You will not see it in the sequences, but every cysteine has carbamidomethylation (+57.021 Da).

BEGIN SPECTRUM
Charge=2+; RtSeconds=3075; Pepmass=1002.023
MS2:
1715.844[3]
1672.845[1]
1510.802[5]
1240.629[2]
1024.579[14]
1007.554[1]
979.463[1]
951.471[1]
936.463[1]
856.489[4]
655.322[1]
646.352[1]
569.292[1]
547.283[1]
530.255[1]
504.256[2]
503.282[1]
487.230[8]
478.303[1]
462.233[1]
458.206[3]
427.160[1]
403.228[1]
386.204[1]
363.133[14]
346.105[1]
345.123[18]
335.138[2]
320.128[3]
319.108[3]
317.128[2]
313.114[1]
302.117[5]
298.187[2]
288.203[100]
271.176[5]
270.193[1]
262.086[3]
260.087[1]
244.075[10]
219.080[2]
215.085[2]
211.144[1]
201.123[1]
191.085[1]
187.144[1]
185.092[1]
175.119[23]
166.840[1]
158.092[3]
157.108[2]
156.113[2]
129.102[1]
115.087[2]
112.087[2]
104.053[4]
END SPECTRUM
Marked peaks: imm M (104.053); imm R-NH3 (112.087); y_1-H2O (157.108); y_1-NH3 (158.092); y_1 (175.119); internal PS (185.092); internal LP (211.144); b_2-H2O (244.075); internal SGD (260.087); b_2 (262.086); y_2-H2O (270.193); y_2-NH3 (271.176); y_2 (288.203); a_3 (335.138); b_3-H2O (345.123); b_3 (363.133); y_3-NH3 (386.204); y_3 (403.228); b_4-H2O (458.206); internal PAPLV (478.303); internal PSYR (504.256); y_5-NH3 (530.255); y_5 (547.283); internal PLVSGD (569.292); y_6 (646.352); y_8 (856.489); a_8 (951.471); b_8 (979.463); y_10-NH3 (1007.554); y_10 (1024.579); y_14-NH3 (1510.802); b_16 (1715.844)
Call: (carb)-SMTLPSYRPAPLVSGDLR (confidence 99%)
Mods: carbamylation on the N-terminus
Chemical formula: C87H143N25O27S
Calculated monoisotopic mass: 2002.0306 Da
Bond coverage: 9 of 17
Source protein: Rab11 family-interacting protein 1 (RAB11FIP1, Q6WKZ4)
Residues: 392-409
Measured neutral mass: 2002.031 Da
Order not shown by the fragments: S1-M2, L4-R8, P9-A10, P11-L12, S14-G15

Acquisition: Material from Homo sapiens was analysed. The sample: clinical group: histologically normal; time: adult; material: monocytes; extract: basic reversed-phase peptide fractionation; method: basic reversed-phase fractionation, LTQ Orbitrap Velos; fraction: 17. Proteins were digested with trypsin. Fragmentation type: HCD.